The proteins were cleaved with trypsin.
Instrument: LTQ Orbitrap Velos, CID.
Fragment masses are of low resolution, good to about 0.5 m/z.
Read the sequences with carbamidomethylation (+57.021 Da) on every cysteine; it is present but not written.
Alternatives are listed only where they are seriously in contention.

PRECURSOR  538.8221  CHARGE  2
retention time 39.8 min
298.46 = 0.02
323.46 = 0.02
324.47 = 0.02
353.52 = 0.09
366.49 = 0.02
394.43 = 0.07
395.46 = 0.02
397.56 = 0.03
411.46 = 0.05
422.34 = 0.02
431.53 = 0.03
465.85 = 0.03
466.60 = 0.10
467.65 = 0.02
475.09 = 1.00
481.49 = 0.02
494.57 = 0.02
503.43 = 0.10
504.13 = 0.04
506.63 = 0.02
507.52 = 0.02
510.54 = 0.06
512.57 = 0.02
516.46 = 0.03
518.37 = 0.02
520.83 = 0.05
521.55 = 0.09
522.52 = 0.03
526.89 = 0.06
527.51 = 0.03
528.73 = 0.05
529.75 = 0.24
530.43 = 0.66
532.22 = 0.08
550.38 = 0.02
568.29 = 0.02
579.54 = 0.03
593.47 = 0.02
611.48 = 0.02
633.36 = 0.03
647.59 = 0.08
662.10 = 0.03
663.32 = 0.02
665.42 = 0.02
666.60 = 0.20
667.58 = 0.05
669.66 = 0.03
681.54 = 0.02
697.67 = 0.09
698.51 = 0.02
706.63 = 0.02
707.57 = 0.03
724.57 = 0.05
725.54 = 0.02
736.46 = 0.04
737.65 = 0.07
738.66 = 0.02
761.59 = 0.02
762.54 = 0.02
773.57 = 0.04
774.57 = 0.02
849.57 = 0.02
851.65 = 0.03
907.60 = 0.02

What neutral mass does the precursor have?
It is 1075.630 Da, since (m/z − 1.00728) × 2 gives that value.

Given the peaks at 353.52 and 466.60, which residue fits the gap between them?
The gap amounts to 113.08; the matching residue is leucine or isoleucine (L/I) at residue mass 113.08.

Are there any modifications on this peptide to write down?
Yes. To report: a heavy SILAC label on K11.

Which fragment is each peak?
y3 +SLK(+6) 353.52; y4 +I 466.60; y5 +I 579.54; y6 +S 666.60; y7 +A 737.65; y8 +N 851.65; y9++ +P 475.09; y10++ +G 503.43; b5 411.46; b7 +SI 611.48; b8 +I 724.57; b8-H2O 706.63; b8-NH3 707.57; prec-H2O++ 529.75; y4 isotope 467.65; y6 isotope 667.58; b8 isotope 725.54; y7 isotope 738.66

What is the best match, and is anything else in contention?
AGPNASIISLK(+6)
Assignment confidence: firm, 99%

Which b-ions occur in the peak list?
b5, b7 and b8.

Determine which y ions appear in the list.
y3, y4, y5, y6, y7, y8, y9 and y10.

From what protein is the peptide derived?
RNA cytidine acetyltransferase (NAT10, Q9H0A0), residues 979 to 989.

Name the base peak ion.
m/z 475.09, ion y9++, the last 9 residues (PNASIISLK), charge 2+.